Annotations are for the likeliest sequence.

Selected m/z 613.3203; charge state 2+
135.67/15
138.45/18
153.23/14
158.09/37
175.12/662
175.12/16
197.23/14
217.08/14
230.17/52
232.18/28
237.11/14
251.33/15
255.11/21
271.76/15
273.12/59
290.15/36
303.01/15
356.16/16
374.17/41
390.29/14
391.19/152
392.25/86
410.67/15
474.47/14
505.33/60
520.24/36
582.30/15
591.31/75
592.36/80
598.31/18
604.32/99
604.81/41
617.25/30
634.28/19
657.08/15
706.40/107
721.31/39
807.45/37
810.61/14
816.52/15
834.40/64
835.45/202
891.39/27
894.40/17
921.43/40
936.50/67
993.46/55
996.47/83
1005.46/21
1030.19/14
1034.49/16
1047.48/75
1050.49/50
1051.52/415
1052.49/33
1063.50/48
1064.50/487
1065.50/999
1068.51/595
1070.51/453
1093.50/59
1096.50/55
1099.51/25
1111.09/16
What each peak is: 175.12 = y1, 1051.52 = b7, 835.45 = b5, 391.19 = y3, 706.40 = b4, 604.32 = prec-H2O++, 392.25 = b1, 592.36 = b3, 936.50 = b6, 834.40 = y7, 505.33 = b2, 273.12 = y2-NH3, 374.17 = y3-NH3, 604.81 = prec-NH3++, 721.31 = y6, 807.45 = a5, 158.09 = y1-NH3, 520.24 = y4, 290.15 = y2, 617.25 = y5-NH3, 634.28 = y5, 1034.49 = b7-NH3
Peptide matches:
#1 [+304.2071]-SLSNETDR - very strong
PTMs: a TMTpro tag on the N-terminus
Formula: C43[13C]7H85N13[15N]2O20
Monoisotopic mass: 1224.6271 Da
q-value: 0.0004
Taxon: Mus musculus

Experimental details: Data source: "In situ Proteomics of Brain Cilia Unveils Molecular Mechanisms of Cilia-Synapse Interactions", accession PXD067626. Material from Mus musculus was analysed. Conditions of this sample: extract: streptavidin-enriched biotinylated proteins; fraction: fraction 11. enzyme=trypsin. Spectra were acquired by HCD fragmentation.